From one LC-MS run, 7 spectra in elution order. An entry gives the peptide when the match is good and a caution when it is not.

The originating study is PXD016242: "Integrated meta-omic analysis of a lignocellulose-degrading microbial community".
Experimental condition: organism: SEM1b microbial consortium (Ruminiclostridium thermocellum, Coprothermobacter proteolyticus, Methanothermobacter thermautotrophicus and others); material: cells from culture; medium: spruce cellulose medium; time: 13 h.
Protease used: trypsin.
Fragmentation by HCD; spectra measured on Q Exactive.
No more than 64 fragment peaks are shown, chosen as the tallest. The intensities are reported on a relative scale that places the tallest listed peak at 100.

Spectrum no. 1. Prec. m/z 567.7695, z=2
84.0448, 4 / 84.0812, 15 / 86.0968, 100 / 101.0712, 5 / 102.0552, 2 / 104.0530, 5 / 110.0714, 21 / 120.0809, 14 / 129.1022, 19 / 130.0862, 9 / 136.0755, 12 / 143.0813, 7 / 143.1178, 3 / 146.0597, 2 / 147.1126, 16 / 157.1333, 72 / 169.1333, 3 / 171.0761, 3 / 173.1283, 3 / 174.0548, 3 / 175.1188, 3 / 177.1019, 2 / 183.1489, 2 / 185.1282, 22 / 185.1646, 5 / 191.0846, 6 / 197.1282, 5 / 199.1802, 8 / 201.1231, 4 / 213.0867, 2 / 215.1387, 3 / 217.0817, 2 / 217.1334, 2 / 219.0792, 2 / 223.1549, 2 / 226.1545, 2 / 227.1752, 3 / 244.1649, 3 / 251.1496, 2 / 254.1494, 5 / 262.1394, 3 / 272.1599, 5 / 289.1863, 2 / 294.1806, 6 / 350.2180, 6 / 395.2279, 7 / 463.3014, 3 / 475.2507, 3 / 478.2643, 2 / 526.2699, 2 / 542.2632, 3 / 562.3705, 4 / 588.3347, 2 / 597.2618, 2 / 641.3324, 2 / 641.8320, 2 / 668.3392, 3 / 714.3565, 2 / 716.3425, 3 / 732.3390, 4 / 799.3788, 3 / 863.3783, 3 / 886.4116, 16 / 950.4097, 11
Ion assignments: y1 147.1126; y2 294.1806; y3 395.2279; y4 542.2632; y5 732.3390; y6 863.3783; y7 950.4097; b2 185.1282; b3 272.1599; y1-H2O 129.1022; y1-NH3 130.0862; y4-CH4SO 478.2643; y5-CH4SO 668.3392; y6-CH4SO 799.3788; y7-CH4SO 886.4116; b3-H2O 254.1494; a2 157.1333; a3 244.1649; internal-LS-CO 173.1283; internal-SM-CO 191.0846; internal-LS 201.1231; internal-SM 219.0792; immonium K-NH3 84.0812; immonium L/I 86.0968; immonium M 104.0530; immonium F 120.0809
Likeliest peptide: ALSMW(+3.99)M(+15.99)TFK
Confidence: 0.75
Competing matches: ALSM(+15.99)W(+3.99)MTFK - 0.15
Precursor neutral mass: 1133.524 Da

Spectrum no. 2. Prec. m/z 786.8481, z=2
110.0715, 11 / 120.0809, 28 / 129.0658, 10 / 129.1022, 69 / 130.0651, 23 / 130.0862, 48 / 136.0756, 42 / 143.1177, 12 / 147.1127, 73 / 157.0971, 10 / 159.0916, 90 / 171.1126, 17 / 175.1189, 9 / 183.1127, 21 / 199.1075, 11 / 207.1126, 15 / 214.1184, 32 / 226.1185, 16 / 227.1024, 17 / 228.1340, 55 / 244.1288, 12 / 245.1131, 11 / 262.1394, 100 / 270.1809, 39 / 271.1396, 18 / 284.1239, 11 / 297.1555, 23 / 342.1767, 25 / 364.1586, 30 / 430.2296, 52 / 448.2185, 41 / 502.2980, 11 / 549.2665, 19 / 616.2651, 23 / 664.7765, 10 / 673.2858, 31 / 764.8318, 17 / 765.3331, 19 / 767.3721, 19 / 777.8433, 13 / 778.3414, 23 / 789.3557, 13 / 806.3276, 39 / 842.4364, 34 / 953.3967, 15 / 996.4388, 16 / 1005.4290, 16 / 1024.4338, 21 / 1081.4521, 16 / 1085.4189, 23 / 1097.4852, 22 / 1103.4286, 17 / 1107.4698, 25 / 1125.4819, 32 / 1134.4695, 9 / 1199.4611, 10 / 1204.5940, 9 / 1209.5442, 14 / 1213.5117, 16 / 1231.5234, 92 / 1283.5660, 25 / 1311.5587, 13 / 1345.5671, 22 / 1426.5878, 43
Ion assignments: y1 147.1127; y2 262.1394; y3 448.2185; y4 549.2665; y6 767.3721; y8 1005.4290; y9 1134.4695; y10 1231.5234; y10^2 616.2651; y11 1345.5671; y11^2 673.2858; b2 129.0658; b3 228.1340; b4 342.1767; b8 806.3276; b9 953.3967; b10 1024.4338; b11 1125.4819; b12 1311.5587; b13 1426.5878; y1-H2O 129.1022; y1-NH3 130.0862; y2-H2O 244.1288; y2-NH3 245.1131; y10-H2O 1213.5117; y11-NH3^2 664.7765; b11-H2O 1107.4698; a10 996.4388; a11 1097.4852; a12 1283.5660; p-H2O^2 777.8433; p-NH3^2 778.3414; internal-GV 157.0971; internal-PE-CO 199.1075; internal-VN 214.1184; internal-PE 227.1024; internal-GVN 271.1396; immonium F 120.0809; immonium W 159.0916
Likeliest peptide: AGVNPETDFATWDK, carrying a sodium ion in place of a proton (+21.982 Da) at an undetermined site
Confidence: 0.90
Precursor neutral mass: 1571.682 Da

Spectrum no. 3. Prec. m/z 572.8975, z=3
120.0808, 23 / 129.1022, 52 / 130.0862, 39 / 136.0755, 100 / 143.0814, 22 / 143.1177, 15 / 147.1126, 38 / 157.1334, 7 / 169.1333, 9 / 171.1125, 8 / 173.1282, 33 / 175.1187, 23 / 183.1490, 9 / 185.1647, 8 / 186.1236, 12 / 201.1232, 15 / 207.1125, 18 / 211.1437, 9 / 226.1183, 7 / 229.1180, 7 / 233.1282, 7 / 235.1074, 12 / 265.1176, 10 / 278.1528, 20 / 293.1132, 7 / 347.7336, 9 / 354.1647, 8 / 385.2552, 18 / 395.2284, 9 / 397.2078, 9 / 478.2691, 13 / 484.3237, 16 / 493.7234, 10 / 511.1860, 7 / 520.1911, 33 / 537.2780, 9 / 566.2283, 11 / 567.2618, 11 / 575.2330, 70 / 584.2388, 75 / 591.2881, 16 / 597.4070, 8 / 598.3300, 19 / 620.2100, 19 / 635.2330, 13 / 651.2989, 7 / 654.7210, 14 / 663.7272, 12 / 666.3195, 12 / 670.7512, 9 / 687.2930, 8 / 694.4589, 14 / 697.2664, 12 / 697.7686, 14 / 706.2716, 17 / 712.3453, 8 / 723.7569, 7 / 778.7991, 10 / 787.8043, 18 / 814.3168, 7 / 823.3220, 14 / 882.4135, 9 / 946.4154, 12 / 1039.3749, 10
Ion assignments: y1 147.1126; y2 278.1528; y4 478.2691; y9^2 584.2388; y11^2 706.2716; y12^2 787.8043; y13^2 823.3220; b2 143.0814; y1-H2O 129.1022; y1-NH3 130.0862; y9-H2O^2 575.2330; y11-H2O^2 697.2664; y12-H2O^2 778.7991; y13-H2O^2 814.3168; internal-SL-CO 173.1282; internal-SL 201.1232; internal-AY-CO 207.1125; internal-AY 235.1074; internal-YE-CO 265.1176; internal-YE 293.1132; immonium F 120.0808; immonium Y 136.0755; y11-H2O^2+i 697.7686
Likeliest peptide: AAYEDPYFEDSLMK with a calcium ion in place of two protons (+37.947 Da) (unlocalised)
Confidence: 0.90
Precursor neutral mass: 1715.671 Da

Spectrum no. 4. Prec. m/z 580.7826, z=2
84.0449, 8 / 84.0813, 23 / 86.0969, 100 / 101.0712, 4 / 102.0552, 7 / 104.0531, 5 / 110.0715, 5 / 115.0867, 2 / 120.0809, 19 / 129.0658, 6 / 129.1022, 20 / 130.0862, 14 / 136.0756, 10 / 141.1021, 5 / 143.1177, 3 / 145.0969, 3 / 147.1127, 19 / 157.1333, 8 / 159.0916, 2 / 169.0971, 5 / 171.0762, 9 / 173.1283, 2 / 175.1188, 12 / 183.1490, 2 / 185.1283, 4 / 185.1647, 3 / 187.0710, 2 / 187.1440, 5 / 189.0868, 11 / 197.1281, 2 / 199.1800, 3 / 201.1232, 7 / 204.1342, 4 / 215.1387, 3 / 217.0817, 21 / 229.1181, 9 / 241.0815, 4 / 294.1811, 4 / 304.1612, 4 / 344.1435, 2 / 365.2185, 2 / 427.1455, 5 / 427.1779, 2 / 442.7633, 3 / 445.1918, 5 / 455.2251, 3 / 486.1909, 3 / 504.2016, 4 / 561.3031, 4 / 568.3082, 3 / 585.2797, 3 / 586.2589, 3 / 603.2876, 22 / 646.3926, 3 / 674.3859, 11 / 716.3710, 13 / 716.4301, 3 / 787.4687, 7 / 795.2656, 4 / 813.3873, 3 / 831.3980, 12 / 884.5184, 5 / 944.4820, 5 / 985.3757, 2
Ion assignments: y1 175.1188; y2 304.1612; y4 603.2876; y5 716.3710; y6 831.3980; y7 944.4820; b2 217.0817; b4 445.1918; y4-H2O 585.2797; y4-NH3 586.2589; y6-H2O 813.3873; b4-H2O 427.1779; a2 189.0868; internal-DI-CO 201.1232; internal-DI 229.1181; internal-DID 344.1435; immonium E-H2O 84.0449; immonium L/I 86.0969; immonium E 102.0552; immonium W 159.0916
Likeliest peptide: TDIDLPW(+15.99)ER
Confidence: 0.70
Competing matches: TDIDLP(+15.99)WER - 0.05
Precursor neutral mass: 1159.551 Da

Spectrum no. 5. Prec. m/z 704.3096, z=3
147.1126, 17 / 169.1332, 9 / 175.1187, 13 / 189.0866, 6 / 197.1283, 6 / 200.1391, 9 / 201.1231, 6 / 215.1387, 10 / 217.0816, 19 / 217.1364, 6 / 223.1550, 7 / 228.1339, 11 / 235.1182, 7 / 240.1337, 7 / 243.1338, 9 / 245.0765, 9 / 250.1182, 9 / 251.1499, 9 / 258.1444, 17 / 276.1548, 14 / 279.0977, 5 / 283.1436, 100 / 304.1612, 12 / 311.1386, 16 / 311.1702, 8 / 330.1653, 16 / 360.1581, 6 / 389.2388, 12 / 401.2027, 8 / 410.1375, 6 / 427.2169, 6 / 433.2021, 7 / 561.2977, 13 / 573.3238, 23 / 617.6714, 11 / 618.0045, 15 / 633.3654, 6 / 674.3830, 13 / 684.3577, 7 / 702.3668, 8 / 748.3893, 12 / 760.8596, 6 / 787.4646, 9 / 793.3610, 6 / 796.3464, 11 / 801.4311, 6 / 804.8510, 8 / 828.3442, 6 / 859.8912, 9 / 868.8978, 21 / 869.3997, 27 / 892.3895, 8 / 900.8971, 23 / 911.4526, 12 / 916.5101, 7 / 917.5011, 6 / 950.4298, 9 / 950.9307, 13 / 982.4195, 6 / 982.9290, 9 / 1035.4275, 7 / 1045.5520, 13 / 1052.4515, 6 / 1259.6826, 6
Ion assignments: y1 147.1126; y2 276.1548; y3 389.2388; y5 573.3238; y6 702.3668; y16^2 900.8971; y17^2 982.4195; b2 311.1386; y2-H2O 258.1444; y6-H2O 684.3577; y16-CH4SO^2 868.8978; y16-NH3^2 892.3895; y17-CH4SO^2 950.4298; a2 283.1436; internal-SEL 330.1653; internal-SELA 401.2027; internal-EPSL 427.2169; y16-CH4SO^2+i 869.3997; y17-CH4SO^2+i 950.9307; y17^2+i 982.9290
Likeliest peptide: FYSELAVEGLM(+15.99)DEPSLEK with a calcium ion in place of two protons (+37.947 Da) (unlocalised)
Confidence: 0.40
Precursor neutral mass: 2109.907 Da

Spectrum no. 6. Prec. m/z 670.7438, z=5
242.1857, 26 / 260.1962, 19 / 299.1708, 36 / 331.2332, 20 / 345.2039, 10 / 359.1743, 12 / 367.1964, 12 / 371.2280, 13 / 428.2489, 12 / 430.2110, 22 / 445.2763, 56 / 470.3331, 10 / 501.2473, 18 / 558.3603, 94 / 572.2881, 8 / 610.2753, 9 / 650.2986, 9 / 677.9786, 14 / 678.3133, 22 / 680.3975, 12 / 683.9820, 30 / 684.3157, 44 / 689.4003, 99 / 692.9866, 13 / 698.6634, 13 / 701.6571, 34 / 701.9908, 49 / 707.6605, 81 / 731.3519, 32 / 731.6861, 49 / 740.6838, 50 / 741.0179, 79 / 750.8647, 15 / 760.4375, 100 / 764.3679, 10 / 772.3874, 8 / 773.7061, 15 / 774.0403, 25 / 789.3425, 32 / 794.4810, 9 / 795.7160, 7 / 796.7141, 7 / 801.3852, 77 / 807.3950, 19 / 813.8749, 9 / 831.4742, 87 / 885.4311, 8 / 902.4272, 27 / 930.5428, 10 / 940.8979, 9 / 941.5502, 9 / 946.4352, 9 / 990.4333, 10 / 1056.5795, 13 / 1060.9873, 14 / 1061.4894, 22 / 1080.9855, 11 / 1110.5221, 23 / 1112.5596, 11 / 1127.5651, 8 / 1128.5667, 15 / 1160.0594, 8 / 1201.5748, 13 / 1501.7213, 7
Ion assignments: no assignments
Likeliest peptide: no peptide assigned
Precursor neutral mass: 3348.683 Da

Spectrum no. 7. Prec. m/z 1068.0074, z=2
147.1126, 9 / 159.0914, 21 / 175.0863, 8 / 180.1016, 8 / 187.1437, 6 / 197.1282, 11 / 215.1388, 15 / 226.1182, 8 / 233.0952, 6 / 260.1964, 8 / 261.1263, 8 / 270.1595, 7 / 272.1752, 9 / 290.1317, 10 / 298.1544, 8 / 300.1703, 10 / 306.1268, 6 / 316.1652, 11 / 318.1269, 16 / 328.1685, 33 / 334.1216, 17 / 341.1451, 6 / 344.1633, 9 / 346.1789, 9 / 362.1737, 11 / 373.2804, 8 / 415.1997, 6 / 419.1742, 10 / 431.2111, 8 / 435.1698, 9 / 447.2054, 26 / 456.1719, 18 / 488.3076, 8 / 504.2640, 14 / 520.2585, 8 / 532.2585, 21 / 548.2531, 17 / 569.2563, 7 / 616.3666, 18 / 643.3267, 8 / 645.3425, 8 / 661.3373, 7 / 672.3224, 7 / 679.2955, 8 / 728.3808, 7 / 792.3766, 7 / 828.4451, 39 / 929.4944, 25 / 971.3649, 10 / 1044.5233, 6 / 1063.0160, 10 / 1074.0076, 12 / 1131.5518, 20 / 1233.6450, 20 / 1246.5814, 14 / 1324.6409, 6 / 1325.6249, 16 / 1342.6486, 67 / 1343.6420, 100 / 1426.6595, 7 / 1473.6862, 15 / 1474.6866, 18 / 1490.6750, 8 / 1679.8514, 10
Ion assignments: y1 147.1126; y2 260.1964; y3 373.2804; y4 488.3076; y5 616.3666; y7 828.4451; y8 929.4944; y9 1044.5233; y10 1131.5518; y11 1246.5814; y12 1343.6420; y12^2 672.3224; b2 215.1388; b3 362.1737; b4 548.2531; b5 661.3373; b6 792.3766; y12-H2O 1325.6249; b2-H2O 197.1282; b3-H2O 344.1633; b5-H2O 643.3267; b6-CH4SO 728.3808; a2 187.1437; a4 520.2585; internal-WI-CO 272.1752; internal-WI 300.1703; internal-M(+15.99)W-CO 306.1268; internal-M(+15.99)W 334.1216; internal-PDQ 341.1451; internal-WIM 431.2111; internal-TM(+15.99)W 435.1698; internal-M(+15.99)WI 447.2054; internal-PDQD 456.1719; internal-PDQDL 569.2563; immonium W 159.0914
Likeliest peptide: LTM(+15.99)WIMPN(+0.98)SDTPDQDLLK
Confidence: 0.45
Competing matches: LTMW(+15.99)IMPN(+0.98)SDTPDQDLLK - 0.45; LTMWIM(+15.99)PN(+0.98)SDTPDQDLLK - 0.10
Precursor neutral mass: 2134.000 Da